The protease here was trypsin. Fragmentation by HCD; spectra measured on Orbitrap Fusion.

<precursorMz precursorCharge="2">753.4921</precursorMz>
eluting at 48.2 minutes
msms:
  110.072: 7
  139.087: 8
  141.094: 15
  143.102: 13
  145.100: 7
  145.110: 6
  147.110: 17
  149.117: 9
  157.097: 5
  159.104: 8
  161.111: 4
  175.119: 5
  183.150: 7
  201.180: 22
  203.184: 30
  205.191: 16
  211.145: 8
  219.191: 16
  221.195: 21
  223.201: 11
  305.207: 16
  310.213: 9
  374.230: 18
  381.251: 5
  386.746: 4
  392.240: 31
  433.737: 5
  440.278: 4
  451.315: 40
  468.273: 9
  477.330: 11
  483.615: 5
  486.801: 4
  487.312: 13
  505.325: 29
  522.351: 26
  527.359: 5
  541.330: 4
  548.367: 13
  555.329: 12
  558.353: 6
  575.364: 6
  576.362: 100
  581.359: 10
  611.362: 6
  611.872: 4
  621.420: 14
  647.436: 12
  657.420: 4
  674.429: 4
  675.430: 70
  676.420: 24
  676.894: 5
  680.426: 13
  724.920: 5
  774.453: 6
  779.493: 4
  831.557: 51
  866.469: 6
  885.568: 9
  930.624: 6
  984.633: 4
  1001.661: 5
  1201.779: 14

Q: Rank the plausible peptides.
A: (+304.21)-SLAVPIVAK(+304.21) - confident, 99%

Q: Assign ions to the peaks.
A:
  183.150 internal PI-CO
  211.145 internal PI
  310.213 internal VPI
  392.240 b1
  451.315 y1
  477.330 a2
  487.312 b2-H2O
  505.325 b2
  522.351 y2
  548.367 a3
  558.353 b3-H2O
  576.362 b3
  621.420 y3
  647.436 a4
  657.420 b4-H2O
  675.430 b4
  831.557 y5
  885.568 b6
  930.624 y6
  984.633 b7
  1001.661 y7

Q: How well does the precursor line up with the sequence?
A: Calculated m/z: 753.4974; error: -7.0 ppm.

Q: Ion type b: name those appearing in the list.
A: b1, b2, b3, b4, b6 and b7.